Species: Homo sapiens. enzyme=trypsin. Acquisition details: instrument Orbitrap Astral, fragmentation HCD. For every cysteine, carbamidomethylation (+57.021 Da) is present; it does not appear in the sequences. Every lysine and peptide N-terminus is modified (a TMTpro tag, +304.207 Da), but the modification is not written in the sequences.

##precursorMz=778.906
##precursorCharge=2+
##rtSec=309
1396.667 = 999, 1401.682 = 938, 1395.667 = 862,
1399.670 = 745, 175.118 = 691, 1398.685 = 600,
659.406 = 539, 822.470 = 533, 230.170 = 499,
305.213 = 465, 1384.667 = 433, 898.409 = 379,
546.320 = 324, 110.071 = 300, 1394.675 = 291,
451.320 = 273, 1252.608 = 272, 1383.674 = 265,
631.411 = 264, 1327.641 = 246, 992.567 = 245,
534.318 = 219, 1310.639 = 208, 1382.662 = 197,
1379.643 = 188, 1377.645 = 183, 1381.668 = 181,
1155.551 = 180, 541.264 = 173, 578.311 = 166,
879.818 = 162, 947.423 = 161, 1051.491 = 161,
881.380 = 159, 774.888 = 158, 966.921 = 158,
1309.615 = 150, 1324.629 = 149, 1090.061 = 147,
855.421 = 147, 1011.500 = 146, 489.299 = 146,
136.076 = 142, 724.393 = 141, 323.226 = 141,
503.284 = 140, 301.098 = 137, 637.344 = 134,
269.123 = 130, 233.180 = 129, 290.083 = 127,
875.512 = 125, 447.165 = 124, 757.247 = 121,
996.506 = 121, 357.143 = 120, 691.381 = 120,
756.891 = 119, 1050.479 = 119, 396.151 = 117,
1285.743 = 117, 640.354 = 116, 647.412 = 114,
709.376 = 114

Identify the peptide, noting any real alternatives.
PSGLYLGTCER
ID confidence: 99%

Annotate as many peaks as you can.
y1 (175.118); y7 (898.409); y8 (1011.500); y10 (1155.551); b2 (489.299); b3 (546.320); b4 (659.406); b5 (822.470); b7 (992.567); y3-17 (447.165); y7-17 (881.380); y9-17 (1051.491); a4 (631.411); immonium Y (136.076); intact tag (305.213)

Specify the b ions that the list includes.
b2, b3, b4, b5 and b7.